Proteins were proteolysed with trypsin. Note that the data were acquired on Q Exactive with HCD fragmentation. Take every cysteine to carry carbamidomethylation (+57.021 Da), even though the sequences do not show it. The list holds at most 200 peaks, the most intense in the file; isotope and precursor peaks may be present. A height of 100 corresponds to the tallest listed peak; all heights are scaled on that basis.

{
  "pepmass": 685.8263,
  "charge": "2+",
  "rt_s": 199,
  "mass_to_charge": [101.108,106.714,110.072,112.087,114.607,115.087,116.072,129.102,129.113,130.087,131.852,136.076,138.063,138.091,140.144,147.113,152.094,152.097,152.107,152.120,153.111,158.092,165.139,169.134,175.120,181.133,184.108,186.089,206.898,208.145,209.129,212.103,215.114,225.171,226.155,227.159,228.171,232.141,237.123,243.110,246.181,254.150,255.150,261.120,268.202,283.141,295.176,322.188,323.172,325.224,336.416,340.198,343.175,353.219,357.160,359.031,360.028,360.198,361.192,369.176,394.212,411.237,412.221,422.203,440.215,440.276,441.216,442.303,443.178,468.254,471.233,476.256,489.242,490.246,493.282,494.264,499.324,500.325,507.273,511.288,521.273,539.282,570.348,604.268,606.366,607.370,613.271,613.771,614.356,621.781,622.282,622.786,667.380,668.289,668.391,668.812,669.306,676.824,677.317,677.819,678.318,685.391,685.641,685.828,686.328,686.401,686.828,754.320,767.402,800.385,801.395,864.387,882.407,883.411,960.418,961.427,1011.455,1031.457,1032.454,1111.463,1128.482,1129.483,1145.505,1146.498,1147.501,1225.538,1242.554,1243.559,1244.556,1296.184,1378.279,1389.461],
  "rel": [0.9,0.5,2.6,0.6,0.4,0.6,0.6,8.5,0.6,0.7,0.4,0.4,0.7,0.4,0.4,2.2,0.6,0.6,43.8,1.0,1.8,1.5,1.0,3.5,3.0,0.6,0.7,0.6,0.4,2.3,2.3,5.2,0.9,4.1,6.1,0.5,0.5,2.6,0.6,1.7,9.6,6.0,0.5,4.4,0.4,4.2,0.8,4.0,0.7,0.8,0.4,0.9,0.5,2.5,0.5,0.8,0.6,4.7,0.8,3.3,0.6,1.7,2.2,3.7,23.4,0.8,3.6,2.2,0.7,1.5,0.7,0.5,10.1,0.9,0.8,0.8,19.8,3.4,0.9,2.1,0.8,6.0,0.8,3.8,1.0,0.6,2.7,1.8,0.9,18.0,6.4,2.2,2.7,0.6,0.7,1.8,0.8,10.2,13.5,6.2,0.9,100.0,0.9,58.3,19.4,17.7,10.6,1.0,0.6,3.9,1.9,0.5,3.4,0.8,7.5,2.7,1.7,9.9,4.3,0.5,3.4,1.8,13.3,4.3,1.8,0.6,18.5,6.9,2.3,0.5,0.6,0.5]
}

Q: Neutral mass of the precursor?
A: 1369.638 Da, found by subtracting 1.00728 from the m/z and multiplying the difference by 2.

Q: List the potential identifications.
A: KPNACK[+68.0262]DEQGR
Assignment confidence: confident, 99%

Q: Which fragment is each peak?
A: 175.120 y1 | 232.141 y2 | 360.198 y3 | 489.242 y4 | 604.268 y5 | 800.385 y6 | 960.418 y7 | 1031.457 y8 | 1145.505 y9 | 1242.554 y10 | 621.781 y10(2+) | 226.155 b2 | 340.198 b3 | 411.237 b4 | 882.407 b7 | 1011.455 b8 | 158.092 y1-NH3 | 215.114 y2-NH3 | 343.175 y3-NH3 | 471.233 y4-H2O | 1128.482 y9-NH3 | 1225.538 y10-NH3 | 613.271 y10-NH3(2+) | 208.145 b2-H2O | 209.129 b2-NH3 | 322.188 b3-H2O | 323.172 b3-NH3 | 394.212 b4-NH3 | 101.108 a1 | 676.824 precursor-H2O(2+) | 677.317 precursor-NH3(2+) | 685.828 precursor(2+) | 184.108 int. PN-CO | 186.089 int. NA | 212.103 int. PN | 283.141 int. PNA | 357.160 int. CK[+68.0262] | 754.320 int. PNACK[+68.0262]D | 112.087 immonium R-NH3 | 129.113 immonium R | 227.159 b2 iso1 | 490.246 y4 iso1 | 613.771 y10-NH3(2+) iso1 | 622.282 y10(2+) iso1 | 622.786 y10(2+) iso2 | 677.819 precursor-NH3(2+) iso1 | 678.318 precursor-NH3(2+) iso2 | 686.328 precursor(2+) iso1 | 686.828 precursor(2+) iso2 | 801.395 y6 iso1 | 883.411 b7 iso1 | 961.427 y7 iso1 | 1032.454 y8 iso1 | 1129.483 y9-NH3 iso1 | 1146.498 y9 iso1 | 1147.501 y9 iso2 | 1243.559 y10 iso1 | 1244.556 y10 iso2

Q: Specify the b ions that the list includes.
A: b2, b3, b4, b7 and b8.

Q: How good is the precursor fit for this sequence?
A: The calculated value is m/z 685.8277, and the resulting error is -2.0 ppm.

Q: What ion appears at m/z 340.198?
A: m/z 340.198 is assigned as b3, that is, the first 3 residues (KPN), charge 1+.

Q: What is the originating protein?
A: Inosine-5'-monophosphate dehydrogenase (guaB, P0ADG8), residues 207 to 217.